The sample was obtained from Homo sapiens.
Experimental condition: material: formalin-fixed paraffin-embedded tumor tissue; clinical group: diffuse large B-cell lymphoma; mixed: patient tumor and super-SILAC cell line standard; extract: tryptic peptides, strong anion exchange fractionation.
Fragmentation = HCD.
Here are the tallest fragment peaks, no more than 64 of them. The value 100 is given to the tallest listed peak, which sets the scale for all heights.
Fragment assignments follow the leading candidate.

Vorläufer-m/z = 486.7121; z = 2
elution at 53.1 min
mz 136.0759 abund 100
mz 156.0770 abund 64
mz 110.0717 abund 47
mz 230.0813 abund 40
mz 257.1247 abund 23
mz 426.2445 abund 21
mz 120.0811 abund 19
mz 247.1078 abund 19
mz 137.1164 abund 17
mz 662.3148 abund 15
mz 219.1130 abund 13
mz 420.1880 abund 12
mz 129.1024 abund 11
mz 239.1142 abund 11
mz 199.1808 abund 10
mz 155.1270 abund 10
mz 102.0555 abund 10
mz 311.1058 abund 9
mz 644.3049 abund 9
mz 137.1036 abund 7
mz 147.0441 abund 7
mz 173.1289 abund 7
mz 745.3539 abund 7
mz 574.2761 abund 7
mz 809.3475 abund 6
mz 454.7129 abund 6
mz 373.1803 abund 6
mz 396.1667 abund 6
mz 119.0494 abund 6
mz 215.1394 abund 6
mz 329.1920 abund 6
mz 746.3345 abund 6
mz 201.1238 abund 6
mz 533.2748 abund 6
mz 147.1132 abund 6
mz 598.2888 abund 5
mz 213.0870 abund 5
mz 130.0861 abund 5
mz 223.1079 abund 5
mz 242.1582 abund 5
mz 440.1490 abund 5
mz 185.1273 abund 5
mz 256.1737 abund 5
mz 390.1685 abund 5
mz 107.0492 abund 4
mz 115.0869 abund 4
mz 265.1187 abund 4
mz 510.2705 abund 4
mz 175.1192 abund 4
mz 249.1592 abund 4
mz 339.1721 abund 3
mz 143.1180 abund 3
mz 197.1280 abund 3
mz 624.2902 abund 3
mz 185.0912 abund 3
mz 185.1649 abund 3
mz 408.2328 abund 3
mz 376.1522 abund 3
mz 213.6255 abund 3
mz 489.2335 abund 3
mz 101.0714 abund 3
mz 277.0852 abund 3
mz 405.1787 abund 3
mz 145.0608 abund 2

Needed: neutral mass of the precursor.
(m/z − 1.00728) × 2 = 971.410 Da.

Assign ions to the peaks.
  102.0555 immonium E
  110.0717 immonium H
  136.0759 immonium Y
  156.0770 y1
  239.1142 y2-H2O
  247.1078 b2-CH4SO
  257.1247 y2
  265.1187 internal YT
  277.0852 internal M[+15.9949]E
  311.1058 b2
  373.1803 y6-CH4SO++
  376.1522 b3-CH4SO
  390.1685 internal M[+15.9949]EL
  405.1787 y6++
  420.1880 y3
  440.1490 b3
  454.7129 precursor-CH4SO++
  489.2335 b4-CH4SO
  533.2748 y4
  644.3049 y5-H2O
  662.3148 y5
  745.3539 y6-CH4SO
  809.3475 y6

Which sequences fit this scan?
YM[+15.9949]ELYTH
Probability correct: 99%

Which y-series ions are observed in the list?
y1, y2, y3, y4, y5 and y6.

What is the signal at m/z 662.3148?
Ion: y5. m/z: 662.3148. Corresponds to the last 5 residues (ELYTH), charge 1+.